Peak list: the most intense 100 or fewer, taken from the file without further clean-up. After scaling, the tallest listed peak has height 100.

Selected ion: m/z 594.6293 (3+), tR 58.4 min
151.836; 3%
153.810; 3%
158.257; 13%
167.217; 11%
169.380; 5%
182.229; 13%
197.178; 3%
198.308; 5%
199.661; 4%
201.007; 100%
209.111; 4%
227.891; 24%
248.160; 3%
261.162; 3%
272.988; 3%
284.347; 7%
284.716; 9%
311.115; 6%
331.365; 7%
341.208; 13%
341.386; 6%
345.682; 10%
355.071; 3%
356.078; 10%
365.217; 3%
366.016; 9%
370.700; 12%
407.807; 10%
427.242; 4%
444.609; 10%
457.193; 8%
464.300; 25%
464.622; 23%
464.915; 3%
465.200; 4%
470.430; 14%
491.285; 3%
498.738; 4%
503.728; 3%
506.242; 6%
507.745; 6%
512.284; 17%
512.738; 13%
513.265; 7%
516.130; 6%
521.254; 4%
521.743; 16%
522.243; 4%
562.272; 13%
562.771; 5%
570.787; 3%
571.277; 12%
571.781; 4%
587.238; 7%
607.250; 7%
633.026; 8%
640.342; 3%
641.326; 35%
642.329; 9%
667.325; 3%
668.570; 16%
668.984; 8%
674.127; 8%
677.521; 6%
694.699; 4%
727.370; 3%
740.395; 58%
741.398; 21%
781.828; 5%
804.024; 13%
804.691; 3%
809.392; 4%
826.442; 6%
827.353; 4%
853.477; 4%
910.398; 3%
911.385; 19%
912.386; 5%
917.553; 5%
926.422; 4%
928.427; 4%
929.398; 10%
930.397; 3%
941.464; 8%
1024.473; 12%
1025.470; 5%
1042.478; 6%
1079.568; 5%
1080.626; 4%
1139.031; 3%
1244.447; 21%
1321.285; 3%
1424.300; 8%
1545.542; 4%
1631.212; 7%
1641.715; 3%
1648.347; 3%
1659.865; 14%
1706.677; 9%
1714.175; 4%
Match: ELSHAFN(+0.98)EIVQ(+0.98)FFAK - 0.70
Measured neutral mass: 1780.866 Da
Fragment matches: {"740.40": "y6", "641.33": "y5", "741.40": "y6 isotope", "911.39": "b8-H2O", "512.28": "y4", "521.74": "b9++", "512.74": "b9-H2O++", "562.27": "b10-H2O++", "1024.47": "b9-H2O", "370.70": "y6++", "571.28": "b10++", "929.40": "b8", "642.33": "y5 isotope", "1042.48": "b9", "1025.47": "b9-H2O isotope", "912.39": "b8-H2O isotope", "562.77": "b10-H2O++ isotope", "853.48": "y7", "571.78": "b10++ isotope", "522.24": "b9++ isotope", "465.20": "b8++", "427.24": "y7++", "365.22": "y3", "930.40": "b8 isotope"}

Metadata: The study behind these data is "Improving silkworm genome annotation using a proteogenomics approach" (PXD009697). The sample comes from Bombyx mori. The digest was prepared with trypsin. Spectrometer: LTQ Orbitrap.